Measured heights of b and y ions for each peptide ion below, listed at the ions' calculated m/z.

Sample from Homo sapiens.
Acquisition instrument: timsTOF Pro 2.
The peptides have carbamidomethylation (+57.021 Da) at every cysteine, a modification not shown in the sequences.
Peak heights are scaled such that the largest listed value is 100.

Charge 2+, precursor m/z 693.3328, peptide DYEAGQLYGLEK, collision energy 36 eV
[276.155, 67] y2
[279.098, 60] b2
[389.239, 90] y3
[408.140, 100] b3
[446.261, 58] y4
[609.324, 54] y5
[722.408, 58] y6
[777.341, 15] b7
[850.467, 64] y7
[907.488, 46] y8
[978.525, 89] y9
[1107.568, 35] y10

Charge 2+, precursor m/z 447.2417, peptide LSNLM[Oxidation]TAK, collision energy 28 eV
[319.198, 54] y3
[466.233, 46] y4
[579.317, 53] y5
[676.333, 16] b6
[693.360, 100] y6
[780.392, 51] y7

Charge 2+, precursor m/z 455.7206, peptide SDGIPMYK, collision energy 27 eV
[260.088, 33] b3
[310.176, 67] y2
[441.217, 49] y3
[538.269, 100] y4
[708.375, 89] y6
[823.402, 40] y7